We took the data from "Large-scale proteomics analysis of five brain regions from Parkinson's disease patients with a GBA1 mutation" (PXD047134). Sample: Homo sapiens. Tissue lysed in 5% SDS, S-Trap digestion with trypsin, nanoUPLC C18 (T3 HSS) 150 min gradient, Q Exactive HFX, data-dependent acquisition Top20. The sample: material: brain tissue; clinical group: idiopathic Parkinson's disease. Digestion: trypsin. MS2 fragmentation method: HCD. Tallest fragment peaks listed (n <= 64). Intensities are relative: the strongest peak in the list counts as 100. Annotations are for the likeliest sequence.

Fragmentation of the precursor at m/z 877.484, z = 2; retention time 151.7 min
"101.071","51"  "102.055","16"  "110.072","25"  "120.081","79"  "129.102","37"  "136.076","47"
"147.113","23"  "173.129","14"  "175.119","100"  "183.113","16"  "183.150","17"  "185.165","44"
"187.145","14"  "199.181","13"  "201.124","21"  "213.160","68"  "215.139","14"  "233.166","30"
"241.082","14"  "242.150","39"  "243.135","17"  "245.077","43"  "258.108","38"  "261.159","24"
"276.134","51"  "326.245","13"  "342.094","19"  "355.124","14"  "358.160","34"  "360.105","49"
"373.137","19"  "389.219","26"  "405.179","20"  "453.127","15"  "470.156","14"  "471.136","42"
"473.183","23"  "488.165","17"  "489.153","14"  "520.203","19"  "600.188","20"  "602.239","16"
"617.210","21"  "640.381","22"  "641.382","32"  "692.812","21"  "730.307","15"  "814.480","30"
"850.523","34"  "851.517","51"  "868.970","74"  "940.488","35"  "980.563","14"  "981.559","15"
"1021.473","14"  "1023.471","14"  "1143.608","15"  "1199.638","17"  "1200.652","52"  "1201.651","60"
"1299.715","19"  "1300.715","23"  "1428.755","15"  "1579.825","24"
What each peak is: y1 = 175.119 | p-NH3++ = 868.970 | immonium Q = 101.071 | b8 = 940.488 | y7 = 814.480 | b14 = 1579.825 | immonium E = 102.055
Sequence: RLQGLEQDVLQAIDR [about even]
Observed mass: 1752.953 Da
Looks chimeric with: VLIQVGYEPLPPTIGR [z=2] - b2 = 213.160 | b3 = 326.245 | y6 = 640.381 | y8 = 850.523 | y11 = 1199.638